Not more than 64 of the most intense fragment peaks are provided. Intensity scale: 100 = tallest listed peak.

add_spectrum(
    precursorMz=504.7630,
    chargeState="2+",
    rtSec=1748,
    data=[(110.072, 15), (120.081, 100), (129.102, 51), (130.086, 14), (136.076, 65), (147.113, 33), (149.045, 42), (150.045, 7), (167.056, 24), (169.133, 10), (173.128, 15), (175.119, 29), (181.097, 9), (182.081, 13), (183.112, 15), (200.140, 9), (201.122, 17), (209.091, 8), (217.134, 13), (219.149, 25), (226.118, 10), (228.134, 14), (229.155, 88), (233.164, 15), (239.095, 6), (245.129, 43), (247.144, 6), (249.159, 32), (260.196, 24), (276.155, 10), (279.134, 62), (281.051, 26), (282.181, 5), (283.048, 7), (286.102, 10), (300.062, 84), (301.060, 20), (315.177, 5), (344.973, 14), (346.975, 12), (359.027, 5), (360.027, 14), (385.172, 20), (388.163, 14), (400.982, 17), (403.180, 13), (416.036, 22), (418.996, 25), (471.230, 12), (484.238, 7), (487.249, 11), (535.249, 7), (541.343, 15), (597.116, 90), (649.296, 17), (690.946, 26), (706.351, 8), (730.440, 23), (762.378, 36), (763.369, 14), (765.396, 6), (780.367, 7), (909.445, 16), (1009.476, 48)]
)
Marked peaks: 120.081 is F immonium, 129.102 is y_1-H2O, 762.378 is y_6, 147.113 is y_1, 219.149 is a_2, 649.296 is y_5, 909.445 is y_7, 130.086 is y_1-NH3, 535.249 is y_4, 247.144 is b_2
Interpretation: VFLNC[+57.0215]LDK, probability 0.98
PTMs: carbamidomethylation on C5; Chemical formula: C45H73N11O13S; Matched intensity: 21%; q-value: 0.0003; Protein match: UDP-glucose:glycoprotein glucosyltransferase isoform X1 (LOC412198, A0A7M7ISX2); Residues whose order the peaks leave open: C5-D7

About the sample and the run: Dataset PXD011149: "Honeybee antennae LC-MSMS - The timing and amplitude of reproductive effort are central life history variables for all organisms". Sample: Apis mellifera. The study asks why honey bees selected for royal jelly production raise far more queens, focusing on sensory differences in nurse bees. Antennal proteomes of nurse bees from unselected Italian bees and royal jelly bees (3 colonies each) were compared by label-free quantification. Peptides were generated by digestion with trypsin. The spectra were recorded on Q Exactive.